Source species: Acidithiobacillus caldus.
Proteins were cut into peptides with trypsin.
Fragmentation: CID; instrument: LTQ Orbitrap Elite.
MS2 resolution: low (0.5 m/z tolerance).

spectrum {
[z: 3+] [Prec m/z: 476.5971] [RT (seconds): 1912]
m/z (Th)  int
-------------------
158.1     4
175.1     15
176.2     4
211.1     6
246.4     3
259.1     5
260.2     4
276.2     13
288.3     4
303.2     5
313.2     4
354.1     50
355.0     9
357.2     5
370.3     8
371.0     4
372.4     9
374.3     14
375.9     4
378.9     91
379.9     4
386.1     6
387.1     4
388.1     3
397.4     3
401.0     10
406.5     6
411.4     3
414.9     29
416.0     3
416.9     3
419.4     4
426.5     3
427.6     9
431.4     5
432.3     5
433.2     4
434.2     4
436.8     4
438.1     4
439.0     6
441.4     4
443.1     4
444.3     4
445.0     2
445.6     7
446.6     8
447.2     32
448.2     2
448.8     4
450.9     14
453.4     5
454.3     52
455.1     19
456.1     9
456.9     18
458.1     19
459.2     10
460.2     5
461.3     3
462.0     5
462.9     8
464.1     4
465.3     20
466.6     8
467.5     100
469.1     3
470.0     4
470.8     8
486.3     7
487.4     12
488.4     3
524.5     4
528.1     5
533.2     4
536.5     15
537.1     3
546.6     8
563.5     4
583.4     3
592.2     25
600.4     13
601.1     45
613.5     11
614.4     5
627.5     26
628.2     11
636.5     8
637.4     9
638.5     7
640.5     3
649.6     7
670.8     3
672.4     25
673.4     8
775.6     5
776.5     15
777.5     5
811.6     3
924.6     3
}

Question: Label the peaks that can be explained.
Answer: 175.1 y1 +R, 303.2 y3 +GA, 374.3 y4 +A, 487.4 y5 +I, 600.4 y6 +I, 378.9 y7^2+ +R, 536.5 y10^2+ +EAD, 601.1 y11^2+ +E, 401.0 y11^3+, 486.3 b4, 672.4 b6 +AD, 414.9 b7^2+ +R, 627.5 b12^2+, 592.2 b11^2+ or y11-H2O^2+, 470.8 precursor-H2O^3+, 488.4 y5 isotope, 673.4 b6 isotope

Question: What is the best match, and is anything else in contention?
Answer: {"AREEADRIIAGAR": "99%"}

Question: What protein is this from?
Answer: ATP synthase subunit b (atpF, A0A1E7YIZ8), residues 97 to 109.

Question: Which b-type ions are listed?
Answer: b4, b6, b7 and b12.

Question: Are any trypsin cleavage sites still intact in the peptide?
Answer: Cleavage was missed after R2 and R7, for a total of 2.